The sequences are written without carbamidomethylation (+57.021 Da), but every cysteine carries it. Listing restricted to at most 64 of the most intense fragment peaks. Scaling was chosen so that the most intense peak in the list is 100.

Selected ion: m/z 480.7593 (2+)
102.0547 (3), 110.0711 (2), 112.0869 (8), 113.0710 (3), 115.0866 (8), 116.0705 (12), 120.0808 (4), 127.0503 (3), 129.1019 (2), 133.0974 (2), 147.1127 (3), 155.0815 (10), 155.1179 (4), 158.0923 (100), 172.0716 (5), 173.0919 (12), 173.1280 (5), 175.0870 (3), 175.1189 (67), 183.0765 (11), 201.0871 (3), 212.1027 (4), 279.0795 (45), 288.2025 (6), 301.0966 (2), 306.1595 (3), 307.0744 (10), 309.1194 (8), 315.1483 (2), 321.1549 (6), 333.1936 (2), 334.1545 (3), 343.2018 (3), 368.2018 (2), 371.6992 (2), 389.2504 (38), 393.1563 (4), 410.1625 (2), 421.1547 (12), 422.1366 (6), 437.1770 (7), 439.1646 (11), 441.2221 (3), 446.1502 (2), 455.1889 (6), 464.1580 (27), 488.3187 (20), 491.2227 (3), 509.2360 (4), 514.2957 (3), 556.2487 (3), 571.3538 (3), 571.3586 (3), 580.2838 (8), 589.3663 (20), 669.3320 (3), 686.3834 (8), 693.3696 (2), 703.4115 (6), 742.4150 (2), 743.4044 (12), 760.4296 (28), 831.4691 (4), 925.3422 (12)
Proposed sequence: EAGNTVTLR (confidence 0.99)
Formula: C39H69N13O15 | Theoretical neutral mass: 959.5036 Da | Error: +0.5 ppm | Cleavages seen: 8 of 8
Annotation: 175.1189 [y1], 288.2025 [y2], 389.2504 [y3], 488.3187 [y4], 589.3663 [y5], 703.4115 [y6], 760.4296 [y7], 831.4691 [y8], 201.0871 [b2], 158.0923 [y1-NH3], 571.3586 [y5-H2O], 686.3834 [y6-NH3], 343.2018 [y6-H2O++], 742.4150 [y7-H2O], 743.4044 [y7-NH3], 183.0765 [b2-H2O], 455.1889 [b5-H2O], 102.0547 [a1], 173.0919 [a2], 172.0716 [internal GN], 112.0869 [R-NH3 immonium]

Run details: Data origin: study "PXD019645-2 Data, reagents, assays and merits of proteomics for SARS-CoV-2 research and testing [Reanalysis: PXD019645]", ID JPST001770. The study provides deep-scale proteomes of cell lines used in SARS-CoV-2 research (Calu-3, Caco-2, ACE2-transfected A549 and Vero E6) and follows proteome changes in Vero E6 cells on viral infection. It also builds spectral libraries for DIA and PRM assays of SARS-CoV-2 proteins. Enzyme used for proteolysis: trypsin. The peptides were measured on Orbitrap Fusion Lumos.